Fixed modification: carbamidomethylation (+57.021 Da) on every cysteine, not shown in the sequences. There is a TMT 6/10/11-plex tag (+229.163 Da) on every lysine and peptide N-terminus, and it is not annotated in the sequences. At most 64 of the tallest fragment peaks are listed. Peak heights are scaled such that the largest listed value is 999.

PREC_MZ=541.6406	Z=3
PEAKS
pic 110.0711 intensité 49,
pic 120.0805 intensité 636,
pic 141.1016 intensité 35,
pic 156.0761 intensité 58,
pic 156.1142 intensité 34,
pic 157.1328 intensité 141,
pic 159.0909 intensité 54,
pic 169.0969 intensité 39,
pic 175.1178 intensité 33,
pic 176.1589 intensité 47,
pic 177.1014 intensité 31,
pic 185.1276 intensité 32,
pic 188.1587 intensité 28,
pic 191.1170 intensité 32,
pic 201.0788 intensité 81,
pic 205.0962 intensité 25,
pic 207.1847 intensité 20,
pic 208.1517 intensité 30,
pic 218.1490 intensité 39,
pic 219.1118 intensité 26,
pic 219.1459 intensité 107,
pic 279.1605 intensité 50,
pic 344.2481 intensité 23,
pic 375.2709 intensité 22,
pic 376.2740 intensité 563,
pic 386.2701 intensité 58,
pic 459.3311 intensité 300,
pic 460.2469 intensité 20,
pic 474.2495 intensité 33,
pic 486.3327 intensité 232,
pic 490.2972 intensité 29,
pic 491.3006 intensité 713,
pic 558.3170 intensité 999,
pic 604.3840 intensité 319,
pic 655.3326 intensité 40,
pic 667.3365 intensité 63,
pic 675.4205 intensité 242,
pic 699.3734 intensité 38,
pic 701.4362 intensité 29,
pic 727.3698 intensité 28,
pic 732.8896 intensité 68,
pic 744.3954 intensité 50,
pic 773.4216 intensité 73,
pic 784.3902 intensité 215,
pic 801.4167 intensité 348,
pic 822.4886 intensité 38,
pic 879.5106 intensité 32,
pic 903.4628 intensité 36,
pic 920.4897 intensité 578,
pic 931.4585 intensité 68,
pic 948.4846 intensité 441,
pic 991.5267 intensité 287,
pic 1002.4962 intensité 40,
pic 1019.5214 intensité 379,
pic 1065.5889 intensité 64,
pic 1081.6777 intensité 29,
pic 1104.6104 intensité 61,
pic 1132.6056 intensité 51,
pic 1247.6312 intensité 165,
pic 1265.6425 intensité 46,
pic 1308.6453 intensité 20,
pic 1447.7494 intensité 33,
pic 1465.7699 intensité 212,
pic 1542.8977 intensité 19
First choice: RGDWGFAIDK
Match probability: 99%
Modified residues: only the fixed ones
Elemental formula: C69[13C]8H117N17[15N]2O19
Precursor error: +1.1 ppm
Taxon: Nematostella vectensis
Precursor neutral mass: 1621.900 Da
Fragment ions:
120.0805 → imm F
157.1328 → int(AI-28)
159.0909 → imm W
177.1014 → int(GF-28)
185.1276 → int(AI)
191.1170 → int(FA-28)
205.0962 → int(GF)
219.1118 → int(FA)
376.2740 → y1
386.2701 → b1
491.3006 → y2
558.3170 → b3
604.3840 → y3
675.4205 → y4
727.3698 → b4-17
744.3954 → b4
773.4216 → a5
784.3902 → b5-17
801.4167 → b5
822.4886 → y5
879.5106 → y6
920.4897 → a6
931.4585 → b6-17
948.4846 → b6
991.5267 → a7
1002.4962 → b7-17
1019.5214 → b7
1065.5889 → y7
1104.6104 → a8
1132.6056 → b8
1247.6312 → b9

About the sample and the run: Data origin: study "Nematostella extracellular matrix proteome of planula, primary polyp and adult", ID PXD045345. organism=Nematostella vectensis. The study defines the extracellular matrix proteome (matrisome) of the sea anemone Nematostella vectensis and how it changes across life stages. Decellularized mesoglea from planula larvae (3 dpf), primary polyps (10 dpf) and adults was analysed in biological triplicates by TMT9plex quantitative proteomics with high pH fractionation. Experimental condition: material: decellularized mesoglea (extracellular matrix). Protease: trypsin. The peptides were measured on Q Exactive.